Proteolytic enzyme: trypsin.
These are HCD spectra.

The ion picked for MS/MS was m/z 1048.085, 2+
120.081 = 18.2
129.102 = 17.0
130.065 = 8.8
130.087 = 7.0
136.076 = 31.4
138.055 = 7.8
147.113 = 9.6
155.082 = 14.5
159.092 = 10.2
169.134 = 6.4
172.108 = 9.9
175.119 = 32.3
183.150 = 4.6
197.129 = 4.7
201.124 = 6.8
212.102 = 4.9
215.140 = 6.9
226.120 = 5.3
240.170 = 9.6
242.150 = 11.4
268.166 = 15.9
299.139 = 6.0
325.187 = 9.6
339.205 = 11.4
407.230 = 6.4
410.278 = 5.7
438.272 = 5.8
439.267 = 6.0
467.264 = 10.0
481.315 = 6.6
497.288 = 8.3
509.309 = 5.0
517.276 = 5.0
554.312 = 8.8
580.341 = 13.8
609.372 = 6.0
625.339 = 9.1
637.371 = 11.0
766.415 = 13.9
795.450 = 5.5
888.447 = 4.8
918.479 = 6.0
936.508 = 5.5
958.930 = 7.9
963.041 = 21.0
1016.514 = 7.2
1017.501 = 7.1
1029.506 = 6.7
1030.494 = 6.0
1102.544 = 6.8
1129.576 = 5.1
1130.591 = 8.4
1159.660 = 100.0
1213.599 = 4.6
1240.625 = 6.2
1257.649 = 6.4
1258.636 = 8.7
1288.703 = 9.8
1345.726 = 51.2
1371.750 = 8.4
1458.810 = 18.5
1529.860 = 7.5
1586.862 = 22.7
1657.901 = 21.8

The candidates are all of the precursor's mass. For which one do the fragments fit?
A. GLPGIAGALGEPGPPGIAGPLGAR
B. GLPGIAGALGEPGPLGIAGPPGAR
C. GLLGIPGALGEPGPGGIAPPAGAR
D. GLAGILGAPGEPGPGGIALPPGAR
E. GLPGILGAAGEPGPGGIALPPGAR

B. Matches (b and y ions) = 16 for A, 20 for B, 2 for C, 9 for D and 12 for E.

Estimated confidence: firm, 99%
Identified fragments: 155.08 internal PG, 175.12 y1, 226.12 internal AGP, 240.17 a3, 242.15 internal GIA, 268.17 b3, 325.19 b4, 339.21 internal PGIA, 410.28 a5, 438.27 b5, 467.26 internal PGIAGA, 481.32 a6, 497.29 y5, 509.31 b6, 554.31 y6, 580.34 y13^2, 609.37 a8, 625.34 y7, 637.37 b8, 795.45 y9, 936.51 b11, 963.04 y22^2, 1159.66 y13, 1288.70 y14, 1345.73 y15, 1458.81 y16, 1529.86 y17, 1586.86 y18, 1657.90 y19